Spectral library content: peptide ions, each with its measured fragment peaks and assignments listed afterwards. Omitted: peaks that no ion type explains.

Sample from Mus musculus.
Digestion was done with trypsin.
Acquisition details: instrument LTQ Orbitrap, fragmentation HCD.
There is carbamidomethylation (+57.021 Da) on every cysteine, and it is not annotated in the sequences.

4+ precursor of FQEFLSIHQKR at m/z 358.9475
110.0715 | 30.3 <immonium H>
120.0809 | 100.0 <immonium F>
158.0925 | 8.7 <y1-17>
173.1285 | 38.7 <internal-LS-28>
175.1190 | 59.1 <y1>
201.1233 | 19.1 <internal-LS>
251.1502 | 3.8 <internal-IH>
258.1097 | 4.8 <internal-QE>
259.1074 | 12.1 <b2-17>
266.1247 | 6.9 <internal-HQ>
276.1342 | 29.8 <b2>
284.6692 | 42.1 <y4^2+>
303.2136 | 15.8 <y2>
338.1828 | 4.3 <internal-SIH>
341.2108 | 6.5 <y5^2+>
384.7274 | 10.8 <y6^2+>
388.1497 | 4.7 <b3-17>
405.1766 | 20.1 <b3>
431.2718 | 30.8 <y3>
568.3313 | 34.8 <y4>
Confidence: 99%

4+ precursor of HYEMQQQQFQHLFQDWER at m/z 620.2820
110.0714 | 33.8 <immonium H>
120.0809 | 63.2 <immonium F>
136.0758 | 100.0 <immonium Y>
159.0917 | 31.6 <immonium W>
175.1189 | 26.2 <y1>
273.1342 | 16.0 <a2>
301.1296 | 49.1 <b2>
412.1618 | 44.9 <b3-18>
430.1719 | 48.7 <b3>
490.2406 | 46.6 <y3>
561.2119 | 50.8 <b4>
565.7733 | 14.3 <y8^2+>
605.2670 | 18.5 <y4>
689.2699 | 32.8 <b5>
733.3251 | 22.3 <y5>
758.8531 | 22.2 <y11-17^2+>
880.3916 | 62.8 <y6>
993.4781 | 42.8 <y7>
1130.5372 | 34.8 <y8>
Confidence: 99%

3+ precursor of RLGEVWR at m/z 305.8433
112.0871 | 23.8 <immonium R-17>
127.0867 | 6.0 <b2-17^2+>
157.1083 | 25.1 <y1-18>
158.0923 | 20.0 <y1-17>
159.0917 | 56.2 <immonium W>
172.5895 | 12.8 <y2-17^2+>
175.1189 | 94.9 <y1>
242.1975 | 23.7 <a2>
253.1653 | 8.7 <b2-17>
270.1923 | 35.1 <b2>
299.2188 | 24.7 <a3>
310.1869 | 7.7 <b3-17>
327.2138 | 58.9 <b3>
344.1714 | 28.6 <y2-17>
361.1980 | 100.0 <y2>
428.2613 | 92.2 <a4>
439.2288 | 5.8 <b4-17>
456.2560 | 50.9 <b4>
460.2657 | 22.7 <y3>
571.2963 | 4.8 <y4-18>
Confidence: 98%

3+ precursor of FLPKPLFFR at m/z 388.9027
120.0809 | 91.6 <immonium F>
158.0926 | 2.5 <y1-17>
175.1189 | 12.4 <y1>
183.1492 | 9.8 <internal-LP-28>
211.1440 | 13.0 <internal-LP>
226.1548 | 13.0 <internal-PK>
233.1647 | 31.6 <a2>
261.1591 | 2.5 <b2>
267.1487 | 3.4 <internal-FF-28>
295.1450 | 2.6 <internal-FF>
305.1607 | 6.7 <y2-17>
322.1873 | 5.3 <y2>
340.2000 | 5.3 <y5^2+>
358.2121 | 7.5 <b3>
404.2473 | 2.0 <y6^2+>
452.2288 | 5.7 <y3-17>
469.2552 | 11.8 <y3>
505.2813 | 1.8 <internal-PLFF>
582.3393 | 10.6 <y4>
662.3647 | 7.0 <y5-17>
679.3918 | 100.0 <y5>
807.4879 | 4.0 <y6>
Confidence: 99%

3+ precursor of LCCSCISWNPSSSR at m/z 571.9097
133.0430 | 11.3 <immonium C(cam)>
158.0924 | 4.9 <y1-17>
159.0916 | 54.1 <immonium W>
175.1188 | 30.2 <y1>
246.1246 | 10.4 <a2>
267.1374 | 15.2 <y5^2+>
274.1203 | 21.0 <b2>
349.1836 | 8.9 <y3>
408.1011 | 7.9 <internal-CCS>
434.1531 | 5.2 <b3>
436.2162 | 18.7 <y4>
533.2673 | 100.0 <y5>
647.3116 | 35.1 <y6>
833.3914 | 25.8 <y7>
920.4214 | 14.4 <y8>
Confidence: 99%